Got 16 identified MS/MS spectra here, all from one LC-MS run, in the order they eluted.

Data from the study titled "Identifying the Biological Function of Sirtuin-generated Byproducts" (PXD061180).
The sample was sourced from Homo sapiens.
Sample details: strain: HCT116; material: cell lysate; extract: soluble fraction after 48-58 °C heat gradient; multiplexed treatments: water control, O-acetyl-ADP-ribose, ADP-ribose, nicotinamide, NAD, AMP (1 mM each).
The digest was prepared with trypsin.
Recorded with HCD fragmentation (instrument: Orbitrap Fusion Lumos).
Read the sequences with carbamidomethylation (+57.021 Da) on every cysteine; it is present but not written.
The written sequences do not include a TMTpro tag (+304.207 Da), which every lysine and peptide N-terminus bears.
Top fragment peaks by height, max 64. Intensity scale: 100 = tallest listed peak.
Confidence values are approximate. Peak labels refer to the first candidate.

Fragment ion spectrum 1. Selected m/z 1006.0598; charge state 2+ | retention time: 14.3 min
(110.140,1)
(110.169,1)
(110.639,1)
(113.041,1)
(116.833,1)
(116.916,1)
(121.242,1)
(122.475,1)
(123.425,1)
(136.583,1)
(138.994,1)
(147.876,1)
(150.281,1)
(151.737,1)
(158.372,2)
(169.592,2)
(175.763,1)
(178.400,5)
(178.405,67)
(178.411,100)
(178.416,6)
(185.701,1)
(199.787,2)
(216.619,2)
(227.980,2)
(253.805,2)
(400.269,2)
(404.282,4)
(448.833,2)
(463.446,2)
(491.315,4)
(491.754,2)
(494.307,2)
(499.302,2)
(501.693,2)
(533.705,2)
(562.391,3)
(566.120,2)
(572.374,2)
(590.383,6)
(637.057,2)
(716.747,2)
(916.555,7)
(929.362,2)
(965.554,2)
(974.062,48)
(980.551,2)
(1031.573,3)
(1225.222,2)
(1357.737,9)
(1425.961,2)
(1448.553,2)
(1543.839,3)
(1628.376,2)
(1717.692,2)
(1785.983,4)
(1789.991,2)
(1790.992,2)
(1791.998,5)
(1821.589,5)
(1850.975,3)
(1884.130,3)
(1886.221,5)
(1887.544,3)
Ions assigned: 974.062 parent-CH4SO++; 1357.737 y9-CH4SO; 916.555 y5-CH4SO; 590.383 b3; 404.282 b1; 491.315 b2; 562.391 a3; 1031.573 b7; 1543.839 y11-CH4SO; 980.551 y5; 572.374 b3-H2O
Rank 1: VSVPQTDM[Oxidation]RPEK
P(correct): 90%
Elemental formula: C74[13C]14H149N19[15N]4O27S | Theoretical neutral mass: 2010.1065 Da | Backbone bonds with an ion: 4 of 11 | Species: Homo sapiens | Precursor neutral mass: 2010.105 Da

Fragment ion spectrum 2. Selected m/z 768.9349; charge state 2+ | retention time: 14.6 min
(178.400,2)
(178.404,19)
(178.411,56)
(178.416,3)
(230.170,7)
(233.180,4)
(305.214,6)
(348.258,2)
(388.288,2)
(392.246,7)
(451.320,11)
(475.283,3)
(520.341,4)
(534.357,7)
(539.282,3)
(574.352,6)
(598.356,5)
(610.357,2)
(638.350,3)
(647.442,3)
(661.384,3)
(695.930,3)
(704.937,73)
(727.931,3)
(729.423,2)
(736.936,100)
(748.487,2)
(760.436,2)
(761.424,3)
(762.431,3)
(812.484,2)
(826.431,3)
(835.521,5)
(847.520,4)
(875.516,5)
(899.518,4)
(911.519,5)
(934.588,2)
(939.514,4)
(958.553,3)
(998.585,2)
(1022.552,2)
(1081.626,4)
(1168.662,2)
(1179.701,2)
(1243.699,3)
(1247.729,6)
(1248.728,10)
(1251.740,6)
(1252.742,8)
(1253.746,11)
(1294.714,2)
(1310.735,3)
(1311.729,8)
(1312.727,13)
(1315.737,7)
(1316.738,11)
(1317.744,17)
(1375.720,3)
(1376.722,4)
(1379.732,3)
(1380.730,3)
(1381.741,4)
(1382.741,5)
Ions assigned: 736.936 parent-CH4SO++; 451.320 y1; 534.357 y2-CH4SO; 392.246 b1; 305.214 cleaved tag; 574.352 b3-CH4SO; 835.521 y5-CH4SO; 911.519 a6; 598.356 y2; 875.516 b6-CH4SO; 899.518 y5; 939.514 b6; 1081.626 y7-CH4SO; 539.282 b2; 638.350 b3; 661.384 b4-CH4SO; 647.442 y3-CH4SO; 826.431 b5; 762.431 b5-CH4SO; 475.283 b2-CH4SO; 610.357 a3; 748.487 y4-CH4SO; 812.484 y4; 934.588 y6-CH4SO; 1022.552 b7-CH4SO; 998.585 y6
Rank 1: SM[Oxidation]VSTIM[Oxidation]K
P(correct): 90%
Elemental formula: C53[13C]14H119N11[15N]4O20S2 | Theoretical neutral mass: 1535.8548 Da | Backbone bonds with an ion: 7 of 7 | Species: Homo sapiens | Precursor neutral mass: 1535.855 Da

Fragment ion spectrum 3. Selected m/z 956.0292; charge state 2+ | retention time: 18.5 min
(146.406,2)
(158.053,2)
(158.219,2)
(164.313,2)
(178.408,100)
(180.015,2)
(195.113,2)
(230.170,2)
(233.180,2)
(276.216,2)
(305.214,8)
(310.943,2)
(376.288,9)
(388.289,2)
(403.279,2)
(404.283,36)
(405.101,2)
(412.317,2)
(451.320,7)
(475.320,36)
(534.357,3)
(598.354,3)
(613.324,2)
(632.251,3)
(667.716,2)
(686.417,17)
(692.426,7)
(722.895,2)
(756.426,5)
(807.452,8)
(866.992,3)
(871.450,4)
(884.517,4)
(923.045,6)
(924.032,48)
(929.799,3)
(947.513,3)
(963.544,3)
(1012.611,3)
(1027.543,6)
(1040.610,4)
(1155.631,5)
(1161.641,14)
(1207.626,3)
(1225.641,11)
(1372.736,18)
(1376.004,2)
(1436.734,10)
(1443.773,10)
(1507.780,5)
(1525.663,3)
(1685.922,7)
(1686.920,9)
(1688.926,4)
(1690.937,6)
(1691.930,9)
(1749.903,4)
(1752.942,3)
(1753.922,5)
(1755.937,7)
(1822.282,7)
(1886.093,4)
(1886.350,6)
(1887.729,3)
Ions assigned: 924.032 parent-CH4SO++; 475.320 b2; 404.283 b1; 1372.736 y11-CH4SO; 686.417 b4; 1161.641 y9-CH4SO; 1225.641 y9; 1436.734 y11; 1443.773 y12-CH4SO; 376.288 a1; 807.452 y5-CH4SO; 305.214 cleaved tag; 692.426 y4-CH4SO; 451.320 y1; 1027.543 y7; 1507.780 y12; 756.426 y4; 1155.631 b9; 1040.610 b8; 884.517 b6; 871.450 y5; 534.357 y2-CH4SO; 947.513 parent-NH3++; 963.544 y7-CH4SO; 598.354 y2; 1207.626 y9-H2O; 1012.611 a8; 613.324 y9++
Rank 1: VAPNPTGVDSAM[Oxidation]K
P(correct): 99%
Elemental formula: C70[13C]14H141N17[15N]4O26S | Theoretical neutral mass: 1910.0428 Da | Backbone bonds with an ion: 8 of 12 | Species: Homo sapiens | Precursor neutral mass: 1910.044 Da

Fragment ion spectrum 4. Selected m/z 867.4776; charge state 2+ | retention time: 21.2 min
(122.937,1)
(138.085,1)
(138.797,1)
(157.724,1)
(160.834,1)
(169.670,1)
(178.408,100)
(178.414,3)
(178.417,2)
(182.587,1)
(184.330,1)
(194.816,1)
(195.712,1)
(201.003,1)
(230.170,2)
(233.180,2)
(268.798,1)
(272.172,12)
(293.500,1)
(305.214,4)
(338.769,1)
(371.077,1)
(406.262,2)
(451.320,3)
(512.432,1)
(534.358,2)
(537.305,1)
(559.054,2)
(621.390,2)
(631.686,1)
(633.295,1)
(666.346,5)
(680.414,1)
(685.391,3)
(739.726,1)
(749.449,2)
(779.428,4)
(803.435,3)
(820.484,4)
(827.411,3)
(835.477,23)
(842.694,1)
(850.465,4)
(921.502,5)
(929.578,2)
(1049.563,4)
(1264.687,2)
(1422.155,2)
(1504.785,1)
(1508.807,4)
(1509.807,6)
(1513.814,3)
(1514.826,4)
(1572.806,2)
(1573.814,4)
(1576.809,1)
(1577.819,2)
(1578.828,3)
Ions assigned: 835.477 parent-CH4SO++; 666.346 b3; 921.502 b6; 1049.563 b7; 305.214 cleaved tag; 850.465 b5; 779.428 b4; 820.484 y5-CH4SO; 685.391 y3; 451.320 y1; 406.262 b1; 1264.687 y9-CH4SO; 534.358 y2-CH4SO; 749.449 y4-CH4SO; 621.390 y3-CH4SO; 537.305 b2
Rank 1: TMELAAQSM[Oxidation]K
P(correct): 90%
Elemental formula: C61[13C]14H130N14[15N]4O23S2 | Theoretical neutral mass: 1732.9349 Da | Backbone bonds with an ion: 8 of 9 | Species: Homo sapiens | Precursor neutral mass: 1732.941 Da

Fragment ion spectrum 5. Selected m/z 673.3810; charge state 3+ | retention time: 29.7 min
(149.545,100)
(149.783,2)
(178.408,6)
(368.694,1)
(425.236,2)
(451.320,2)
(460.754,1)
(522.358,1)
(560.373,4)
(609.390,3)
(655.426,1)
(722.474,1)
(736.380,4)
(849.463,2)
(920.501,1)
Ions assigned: 736.380 b5; 609.390 y3; 451.320 y1; 849.463 b6; 522.358 y2; 920.501 b7; 722.474 y4
Rank 1: DSSAALATSTSLSAK
P(correct): 90%
Elemental formula: C73[13C]14H150N18[15N]4O31 | Theoretical neutral mass: 2017.1188 Da | Backbone bonds with an ion: 7 of 14 | Species: Homo sapiens | Precursor neutral mass: 2017.121 Da

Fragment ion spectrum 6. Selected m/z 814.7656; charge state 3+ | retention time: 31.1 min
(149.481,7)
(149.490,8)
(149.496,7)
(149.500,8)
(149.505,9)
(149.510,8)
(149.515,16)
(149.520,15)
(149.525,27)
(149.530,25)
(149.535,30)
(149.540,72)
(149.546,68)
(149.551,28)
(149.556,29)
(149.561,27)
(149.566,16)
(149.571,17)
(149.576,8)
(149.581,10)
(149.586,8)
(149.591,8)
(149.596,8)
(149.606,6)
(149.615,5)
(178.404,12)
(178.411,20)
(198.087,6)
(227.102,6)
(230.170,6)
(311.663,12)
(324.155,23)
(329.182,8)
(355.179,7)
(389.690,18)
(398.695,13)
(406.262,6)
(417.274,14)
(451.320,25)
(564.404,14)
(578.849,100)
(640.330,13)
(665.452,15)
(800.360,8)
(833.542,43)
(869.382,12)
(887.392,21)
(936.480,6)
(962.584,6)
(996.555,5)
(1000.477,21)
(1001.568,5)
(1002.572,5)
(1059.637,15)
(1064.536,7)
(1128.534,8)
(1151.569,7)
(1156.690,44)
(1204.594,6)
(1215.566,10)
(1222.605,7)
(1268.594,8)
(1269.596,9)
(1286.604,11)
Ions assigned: 578.849 y8++; 1156.690 y8; 833.542 y5; 451.320 y1; 324.155 internal PPE; 1000.477 b6; 887.392 b5; 665.452 y3; 1059.637 y7; 417.274 y5++; 564.404 y2; 640.330 b3; 869.382 b5-H2O; 1286.604 b9; 1215.566 b8; 1269.596 b9-H2O isotope; 1268.594 b9-H2O; 800.360 b4; 1128.534 b7; 329.182 internal SIQ; 1151.569 b8-CH4SO; 1222.605 b9-CH4SO; 1064.536 b7-CH4SO; 406.262 b1; 936.480 b6-CH4SO; 962.584 y6
Rank 1: TSM[Oxidation]CSIQSAPPEPATLK
P(correct): 99%
Elemental formula: C92[13C]14H178N22[15N]4O34S2 | Theoretical neutral mass: 2441.2791 Da | Backbone bonds with an ion: 14 of 16 | Species: Homo sapiens | Precursor neutral mass: 2441.275 Da

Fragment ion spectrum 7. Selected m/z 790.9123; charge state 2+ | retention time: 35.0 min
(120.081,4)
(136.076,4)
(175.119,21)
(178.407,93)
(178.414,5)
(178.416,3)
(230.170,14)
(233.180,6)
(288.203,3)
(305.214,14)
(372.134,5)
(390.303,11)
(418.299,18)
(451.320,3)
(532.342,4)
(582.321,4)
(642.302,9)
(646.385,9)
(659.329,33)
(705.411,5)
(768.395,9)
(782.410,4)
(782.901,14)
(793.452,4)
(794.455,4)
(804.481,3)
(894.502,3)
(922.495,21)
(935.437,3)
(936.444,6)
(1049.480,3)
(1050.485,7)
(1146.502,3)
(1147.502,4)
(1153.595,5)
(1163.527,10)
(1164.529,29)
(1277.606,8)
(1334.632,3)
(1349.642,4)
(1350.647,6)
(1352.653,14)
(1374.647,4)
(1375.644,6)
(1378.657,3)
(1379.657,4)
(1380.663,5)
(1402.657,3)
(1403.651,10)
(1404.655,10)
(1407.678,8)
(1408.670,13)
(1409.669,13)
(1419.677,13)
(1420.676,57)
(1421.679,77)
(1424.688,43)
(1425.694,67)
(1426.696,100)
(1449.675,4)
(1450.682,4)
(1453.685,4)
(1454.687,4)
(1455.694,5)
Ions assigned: 659.329 y5; 922.495 b5; 175.119 y1; 418.299 b1; 305.214 cleaved tag; 390.303 a1; 1163.527 y9; 642.302 y5-NH3; 646.385 b3; 532.342 b2; 793.452 b4; 120.081 imm F; 288.203 y2; 1049.480 y8; 935.437 y7; 894.502 a5; 1146.502 y9-NH3
Rank 1: INNFEPNCLR
P(correct): 99%
Elemental formula: C62[13C]7H110N18[15N]2O20S | Theoretical neutral mass: 1579.8102 Da | Backbone bonds with an ion: 7 of 9 | Species: Homo sapiens | Precursor neutral mass: 1579.810 Da

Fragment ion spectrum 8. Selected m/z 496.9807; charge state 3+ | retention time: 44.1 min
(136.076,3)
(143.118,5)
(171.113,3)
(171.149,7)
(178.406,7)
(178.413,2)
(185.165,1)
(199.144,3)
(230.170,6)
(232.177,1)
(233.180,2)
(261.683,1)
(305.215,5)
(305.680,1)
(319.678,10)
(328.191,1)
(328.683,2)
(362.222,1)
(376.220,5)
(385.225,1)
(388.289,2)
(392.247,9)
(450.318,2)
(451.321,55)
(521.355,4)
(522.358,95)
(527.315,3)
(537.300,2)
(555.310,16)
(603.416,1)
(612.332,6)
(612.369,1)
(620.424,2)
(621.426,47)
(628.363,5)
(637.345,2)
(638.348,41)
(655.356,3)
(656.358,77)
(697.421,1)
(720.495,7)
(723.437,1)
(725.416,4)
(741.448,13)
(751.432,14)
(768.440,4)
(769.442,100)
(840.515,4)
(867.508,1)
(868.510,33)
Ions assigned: 769.442 b4; 522.358 y2; 656.358 b3; 451.321 y1; 621.426 y3; 638.348 b3-H2O; 868.510 b5; 555.310 b2; 751.432 b4-H2O; 741.448 a4; 392.247 b1; 171.149 internal VV-CO; 720.495 y4; 305.215 cleaved tag; 628.363 a3; 143.118 internal VA-CO; 840.515 a5; 136.076 imm Y; 171.113 internal VA; 527.315 a2; 199.144 internal VV; 537.300 b2-H2O; 603.416 y3-H2O; 261.683 y2++
Rank 1: SYTLVVAK
P(correct): 99%
Elemental formula: C57[13C]14H119N11[15N]4O18 | Theoretical neutral mass: 1487.9209 Da | Backbone bonds with an ion: 7 of 7 | Species: Homo sapiens | Precursor neutral mass: 1487.920 Da

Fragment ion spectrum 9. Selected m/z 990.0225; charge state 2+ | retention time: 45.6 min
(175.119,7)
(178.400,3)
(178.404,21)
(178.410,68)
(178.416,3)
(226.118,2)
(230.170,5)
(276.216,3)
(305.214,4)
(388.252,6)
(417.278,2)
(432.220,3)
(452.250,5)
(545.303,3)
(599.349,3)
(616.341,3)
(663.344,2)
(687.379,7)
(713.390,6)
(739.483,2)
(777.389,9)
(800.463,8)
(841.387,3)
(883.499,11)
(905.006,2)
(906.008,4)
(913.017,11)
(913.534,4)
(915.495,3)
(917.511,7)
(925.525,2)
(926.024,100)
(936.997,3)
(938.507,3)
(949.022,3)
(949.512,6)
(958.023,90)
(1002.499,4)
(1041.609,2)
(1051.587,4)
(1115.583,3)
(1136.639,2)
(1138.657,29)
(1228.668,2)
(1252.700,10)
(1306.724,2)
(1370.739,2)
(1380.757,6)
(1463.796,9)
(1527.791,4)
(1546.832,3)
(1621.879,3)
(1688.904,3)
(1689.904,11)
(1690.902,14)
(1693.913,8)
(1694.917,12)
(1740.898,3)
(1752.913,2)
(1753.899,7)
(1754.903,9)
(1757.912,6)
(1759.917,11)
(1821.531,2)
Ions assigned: 958.023 parent-CH4SO++; 1138.657 y10; 1252.700 y11; 1463.796 y13-CH4SO; 777.389 b4-CH4SO; 800.463 y7; 687.379 y6; 175.119 y1; 1380.757 y12; 452.250 b1; 1527.791 y13; 1002.499 b6-CH4SO; 305.214 cleaved tag; 616.341 y5; 1115.583 b7-CH4SO; 545.303 y4; 432.220 y3; 841.387 b4; 1041.609 y9; 663.344 b3-CH4SO; 1370.739 b10-CH4SO; 1228.668 b8-CH4SO
Rank 1: M[Oxidation]M[Oxidation]QNPQILAALQER
P(correct): 99%
Elemental formula: C77[13C]7H144N22[15N]2O26S2 | Theoretical neutral mass: 1978.0301 Da | Backbone bonds with an ion: 11 of 13 | Species: Homo sapiens | Precursor neutral mass: 1978.030 Da

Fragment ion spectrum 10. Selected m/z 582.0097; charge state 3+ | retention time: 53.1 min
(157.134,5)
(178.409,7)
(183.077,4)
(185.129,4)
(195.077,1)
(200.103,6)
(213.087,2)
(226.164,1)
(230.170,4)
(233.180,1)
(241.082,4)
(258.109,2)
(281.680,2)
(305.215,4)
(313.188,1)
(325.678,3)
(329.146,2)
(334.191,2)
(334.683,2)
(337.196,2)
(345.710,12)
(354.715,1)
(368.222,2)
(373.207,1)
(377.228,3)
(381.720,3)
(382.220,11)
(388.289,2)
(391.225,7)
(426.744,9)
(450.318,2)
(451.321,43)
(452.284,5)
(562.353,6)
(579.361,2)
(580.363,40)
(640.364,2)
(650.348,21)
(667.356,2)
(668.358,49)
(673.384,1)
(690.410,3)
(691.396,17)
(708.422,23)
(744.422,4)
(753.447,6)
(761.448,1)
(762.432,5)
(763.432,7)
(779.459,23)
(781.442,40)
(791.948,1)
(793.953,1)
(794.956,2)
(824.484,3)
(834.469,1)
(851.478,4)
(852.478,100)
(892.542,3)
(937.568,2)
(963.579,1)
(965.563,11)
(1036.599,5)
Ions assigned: 852.478 b5; 668.358 b3; 451.321 y1; 580.363 y2; 781.442 b4; 779.459 y4; 708.422 y3; 650.348 b3-H2O; 691.396 y3-NH3; 345.710 y3-H2O++; 965.563 b6; 763.432 b4-H2O; 753.447 a4; 200.103 internal AQ; 562.353 y2-H2O; 157.134 internal IA-CO; 1036.599 b7; 452.284 b1; 762.432 y4-NH3; 305.215 cleaved tag; 185.129 internal IA; 892.542 y5; 690.410 y3-H2O; 824.484 a5; 381.720 y4-NH3++; 281.680 y2-H2O++; 258.109 internal QE; 937.568 a6; 329.146 internal AQE; 640.364 a3; 834.469 b5-H2O; 313.188 internal IAQ; 354.715 y3++; 761.448 y4-H2O; 963.579 y6; 226.164 y1++
Rank 1: FESIAIAQEK
P(correct): 99%
Elemental formula: C67[13C]14H132N14[15N]4O23 | Theoretical neutral mass: 1743.0064 Da | Backbone bonds with an ion: 8 of 9 | Species: Homo sapiens | Precursor neutral mass: 1743.007 Da

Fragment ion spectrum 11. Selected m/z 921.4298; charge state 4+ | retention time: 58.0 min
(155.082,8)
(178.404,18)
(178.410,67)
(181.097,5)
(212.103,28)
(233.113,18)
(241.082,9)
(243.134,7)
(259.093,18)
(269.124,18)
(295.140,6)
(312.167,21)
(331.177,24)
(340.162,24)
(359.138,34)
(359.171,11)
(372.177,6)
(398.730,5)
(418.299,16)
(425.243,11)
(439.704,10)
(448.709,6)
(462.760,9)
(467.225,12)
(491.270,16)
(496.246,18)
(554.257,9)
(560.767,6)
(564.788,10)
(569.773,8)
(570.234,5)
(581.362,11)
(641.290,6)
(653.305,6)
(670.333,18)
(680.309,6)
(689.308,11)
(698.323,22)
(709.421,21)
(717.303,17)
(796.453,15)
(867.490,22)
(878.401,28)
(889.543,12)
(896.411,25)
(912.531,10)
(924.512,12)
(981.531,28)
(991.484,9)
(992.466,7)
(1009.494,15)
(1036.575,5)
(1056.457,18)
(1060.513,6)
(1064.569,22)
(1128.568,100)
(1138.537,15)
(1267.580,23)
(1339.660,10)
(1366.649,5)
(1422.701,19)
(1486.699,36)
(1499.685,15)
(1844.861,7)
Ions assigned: 1128.568 b8; 1486.699 b12; 359.138 internal GGM[Oxidation]P; 212.103 internal PGG; 981.531 b7; 340.162 internal PGGGA; 1064.569 b8-CH4SO; 867.490 b5; 709.421 b3; 1422.701 b12-CH4SO; 269.124 internal PGGG; 233.113 y2; 418.299 b1; 1499.685 y16; 796.453 b4; 467.225 internal PPSGGA; 924.512 b6; 581.362 b2; 359.171 internal PGGF; 1339.660 b11; 1844.861 b16; 372.177 internal IEE
Rank 1: LYQSAGGM[Oxidation]PGGM[Oxidation]PGGFPGGGAPPSGGASSGPTIEEVD
P(correct): 90%
Elemental formula: C151[13C]7H241N39[15N]2O56S2 | Theoretical neutral mass: 3681.6888 Da | Backbone bonds with an ion: 13 of 36 | Species: Homo sapiens | Precursor neutral mass: 3681.690 Da

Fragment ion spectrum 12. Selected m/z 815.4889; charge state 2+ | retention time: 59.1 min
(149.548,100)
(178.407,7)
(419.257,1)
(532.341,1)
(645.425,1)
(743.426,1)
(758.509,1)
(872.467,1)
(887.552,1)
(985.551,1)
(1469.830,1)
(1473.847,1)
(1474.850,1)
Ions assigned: 645.425 b3; 887.552 b5; 985.551 y5; 532.341 b2; 419.257 b1; 758.509 b4; 743.426 y3; 872.467 y4
Rank 1: NLLLEYEK
P(correct): 90%
Elemental formula: C63[13C]14H126N12[15N]4O21 | Theoretical neutral mass: 1628.9635 Da | Backbone bonds with an ion: 5 of 7 | Species: Homo sapiens | Precursor neutral mass: 1628.963 Da

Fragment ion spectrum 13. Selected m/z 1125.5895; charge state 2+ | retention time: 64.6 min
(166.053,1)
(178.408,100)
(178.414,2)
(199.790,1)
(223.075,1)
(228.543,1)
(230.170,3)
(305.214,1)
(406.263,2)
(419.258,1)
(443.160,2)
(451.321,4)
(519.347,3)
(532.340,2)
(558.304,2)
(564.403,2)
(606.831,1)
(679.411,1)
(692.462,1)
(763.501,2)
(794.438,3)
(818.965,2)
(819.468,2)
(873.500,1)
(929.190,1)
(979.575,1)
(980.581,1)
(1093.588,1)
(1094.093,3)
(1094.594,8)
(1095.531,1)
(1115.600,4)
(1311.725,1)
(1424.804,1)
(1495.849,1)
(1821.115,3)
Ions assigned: 1094.594 parent-CH4SO++ 2nd isotope; 451.321 y1; 1094.093 parent-CH4SO++ isotope; 794.438 b4; 763.501 y4; 564.403 y2; 532.340 b2; 1093.588 parent-CH4SO++; 305.214 cleaved tag; 419.258 b1; 980.581 y6 isotope; 979.575 y6; 692.462 y3; 679.411 b3
Rank 1: NLFDM[Oxidation]CGISEAQLK
P(correct): 90%
Elemental formula: C85[13C]14H162N20[15N]4O30S2 | Theoretical neutral mass: 2249.1681 Da | Backbone bonds with an ion: 9 of 13 | Species: Homo sapiens | Precursor neutral mass: 2249.164 Da

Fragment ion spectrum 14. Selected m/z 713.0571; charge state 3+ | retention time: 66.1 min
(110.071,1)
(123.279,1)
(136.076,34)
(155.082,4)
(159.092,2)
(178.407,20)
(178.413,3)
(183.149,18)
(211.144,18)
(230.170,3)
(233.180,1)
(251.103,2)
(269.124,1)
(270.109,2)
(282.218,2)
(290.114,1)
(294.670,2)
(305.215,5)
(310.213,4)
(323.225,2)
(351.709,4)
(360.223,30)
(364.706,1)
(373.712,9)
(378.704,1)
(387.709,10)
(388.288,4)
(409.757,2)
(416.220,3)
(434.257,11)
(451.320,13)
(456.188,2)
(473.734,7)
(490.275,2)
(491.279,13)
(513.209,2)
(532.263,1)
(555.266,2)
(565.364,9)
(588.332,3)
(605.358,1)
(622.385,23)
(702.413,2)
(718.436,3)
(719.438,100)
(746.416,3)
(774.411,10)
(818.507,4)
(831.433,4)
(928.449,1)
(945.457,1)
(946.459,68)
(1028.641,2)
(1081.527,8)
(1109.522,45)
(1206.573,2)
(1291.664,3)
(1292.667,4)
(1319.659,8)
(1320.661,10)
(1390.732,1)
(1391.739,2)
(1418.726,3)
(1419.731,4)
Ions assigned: 719.438 y4; 946.459 b6; 1109.522 b7; 136.076 imm Y; 360.223 y4++; 622.385 y3; 183.149 internal PL-CO; 211.144 internal PL; 491.279 b2; 451.320 y1; 434.257 b1; 1320.661 b9 isotope; 774.411 b4; 565.364 y2; 1081.527 a7; 1319.659 b9; 305.215 cleaved tag; 831.433 b5; 818.507 y5; 310.213 internal PLV; 155.082 internal GP; 351.709 y4-NH3++; 1419.731 b10 isotope; 1292.667 a9 isotope; 588.332 b3; 746.416 a4; 1291.664 a9; 1418.726 b10; 1028.641 y7; 159.092 imm W; 702.413 y4-NH3; 1206.573 b8; 456.188 internal PWGD; 409.757 y5++; 1391.739 a10 isotope; 928.449 b6-H2O; 269.124 internal PGN; 605.358 y3-NH3; 1390.732 a10
Rank 1: EGPWGDYPLVPGNK
P(correct): 99%
Elemental formula: C87[13C]14H151N19[15N]4O27 | Theoretical neutral mass: 2136.1501 Da | Backbone bonds with an ion: 13 of 13 | Species: Homo sapiens | Precursor neutral mass: 2136.149 Da

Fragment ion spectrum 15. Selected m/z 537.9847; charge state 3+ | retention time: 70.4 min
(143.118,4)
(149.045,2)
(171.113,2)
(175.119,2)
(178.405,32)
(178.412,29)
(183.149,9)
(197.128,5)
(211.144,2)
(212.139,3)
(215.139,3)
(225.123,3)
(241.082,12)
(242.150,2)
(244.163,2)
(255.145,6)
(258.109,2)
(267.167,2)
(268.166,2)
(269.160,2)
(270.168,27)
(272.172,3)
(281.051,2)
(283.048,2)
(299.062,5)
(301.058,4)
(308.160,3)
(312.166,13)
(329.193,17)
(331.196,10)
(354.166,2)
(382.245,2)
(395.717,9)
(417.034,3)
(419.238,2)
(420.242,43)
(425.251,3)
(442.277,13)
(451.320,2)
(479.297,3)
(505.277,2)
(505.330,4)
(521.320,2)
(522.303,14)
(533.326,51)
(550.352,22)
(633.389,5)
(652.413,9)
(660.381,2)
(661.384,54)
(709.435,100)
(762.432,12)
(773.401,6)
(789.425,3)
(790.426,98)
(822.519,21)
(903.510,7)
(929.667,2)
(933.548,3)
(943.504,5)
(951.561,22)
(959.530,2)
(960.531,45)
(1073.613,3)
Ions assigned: 709.435 y7; 790.426 b4; 661.384 b3; 533.326 b2; 960.531 b6; 420.242 b1; 270.168 y5++; 951.561 y9; 822.519 y8; 329.193 y3; 522.303 y5-NH3; 312.166 y3-NH3; 442.277 y4; 762.432 a4; 652.413 y6; 183.149 internal IP-CO; 903.510 b5; 773.401 b4-NH3; 255.145 y2-NH3; 943.504 b6-NH3; 633.389 a3; 505.330 a2; 143.118 internal IG-CO; 933.548 y9-H2O; 272.172 y2; 425.251 y4-NH3; 1073.613 b7; 175.119 y1; 258.109 internal QE; 211.144 internal IP; 268.166 internal GIP; 171.113 internal IG; 242.150 internal LQ
Rank 1: DLQEIGIPLGPR
P(correct): 99%
Elemental formula: C66[13C]7H123N17[15N]2O21 | Theoretical neutral mass: 1610.9316 Da | Backbone bonds with an ion: 11 of 11 | Species: Homo sapiens | Precursor neutral mass: 1610.932 Da

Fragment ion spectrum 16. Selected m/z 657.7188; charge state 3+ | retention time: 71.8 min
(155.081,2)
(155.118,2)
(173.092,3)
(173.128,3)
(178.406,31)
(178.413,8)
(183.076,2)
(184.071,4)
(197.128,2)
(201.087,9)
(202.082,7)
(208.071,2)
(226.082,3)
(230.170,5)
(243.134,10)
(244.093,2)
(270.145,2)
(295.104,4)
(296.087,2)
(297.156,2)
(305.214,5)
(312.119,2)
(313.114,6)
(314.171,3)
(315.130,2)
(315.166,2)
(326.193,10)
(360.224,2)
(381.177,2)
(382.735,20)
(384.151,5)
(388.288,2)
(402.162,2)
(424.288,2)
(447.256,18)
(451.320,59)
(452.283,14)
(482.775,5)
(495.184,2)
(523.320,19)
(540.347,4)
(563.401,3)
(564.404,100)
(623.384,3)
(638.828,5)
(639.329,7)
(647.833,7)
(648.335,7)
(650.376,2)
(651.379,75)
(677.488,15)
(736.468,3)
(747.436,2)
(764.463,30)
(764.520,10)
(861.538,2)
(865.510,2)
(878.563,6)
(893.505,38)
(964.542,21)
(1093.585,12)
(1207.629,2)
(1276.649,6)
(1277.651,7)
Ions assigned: 564.404 y2; 651.379 b3; 451.320 y1; 893.505 b5; 764.463 b4; 964.542 b6; 523.320 b2; 677.488 y3; 452.283 b1; 1093.585 b7; 764.520 y4; 243.134 internal LE; 201.087 internal EA; 202.082 internal NS; 1277.651 b9-H2O isotope; 878.563 y5; 1276.649 b9-H2O; 305.214 cleaved tag; 184.071 internal NS-H2O; 226.082 internal EN-H2O; 623.384 a3; 736.468 a4; 173.092 internal EA-CO; 314.171 internal LEA; 183.076 internal EA-H2O; 315.130 internal AEN; 865.510 a5; 747.436 b4-NH3; 402.162 internal AENS; 424.288 a1; 861.538 y5-NH3; 297.156 internal NSI-H2O; 315.166 internal NSI; 1207.629 b8; 244.093 internal EN
Rank 1: FAQLEAENSILK
P(correct): 99%
Elemental formula: C77[13C]14H149N17[15N]4O26 | Theoretical neutral mass: 1970.1334 Da | Backbone bonds with an ion: 11 of 11 | Species: Homo sapiens | Precursor neutral mass: 1970.135 Da